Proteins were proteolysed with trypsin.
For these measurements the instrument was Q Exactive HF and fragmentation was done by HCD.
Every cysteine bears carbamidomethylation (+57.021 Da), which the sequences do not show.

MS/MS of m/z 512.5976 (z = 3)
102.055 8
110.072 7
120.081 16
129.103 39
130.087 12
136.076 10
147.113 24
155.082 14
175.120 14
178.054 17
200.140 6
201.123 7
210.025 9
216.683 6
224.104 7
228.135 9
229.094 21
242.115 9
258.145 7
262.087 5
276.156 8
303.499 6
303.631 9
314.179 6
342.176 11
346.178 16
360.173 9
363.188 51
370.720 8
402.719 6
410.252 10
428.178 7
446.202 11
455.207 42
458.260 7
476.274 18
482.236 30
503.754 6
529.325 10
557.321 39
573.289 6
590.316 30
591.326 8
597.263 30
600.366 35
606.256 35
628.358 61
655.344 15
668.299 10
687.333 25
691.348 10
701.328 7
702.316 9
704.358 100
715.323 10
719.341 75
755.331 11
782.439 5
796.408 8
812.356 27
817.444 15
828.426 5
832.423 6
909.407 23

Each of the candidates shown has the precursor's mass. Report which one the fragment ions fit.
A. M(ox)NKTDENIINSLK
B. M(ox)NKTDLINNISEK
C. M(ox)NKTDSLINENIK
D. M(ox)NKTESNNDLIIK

Answer: B

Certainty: very strong
Peak annotations: {"y6+": 704.358, "b6+": 719.341, "y3+": 363.188, "y1-H2O+": 129.103, "b5+": 606.256, "y5+": 590.316, "y6-NH3+": 687.333, "y1+": 147.113, "internal NN": 229.094, "y4+": 476.274, "b6-CH4SO+": 655.344, "y7+": 817.444, "y1-NH3+": 130.087, "internal INN": 342.176, "a6+": 691.348, "internal IN": 228.135, "b5++": 303.631, "b6-NH3+": 702.316, "b6++": 360.173, "immonium E": 102.055, "y2+": 276.156, "y4-H2O+": 458.260, "b6-H2O+": 701.328, "y2-H2O+": 258.145, "internal IS": 201.123, "y5-NH3+": 573.289, "b7+": 832.423, "internal IN-CO": 200.140, "b2+": 262.087}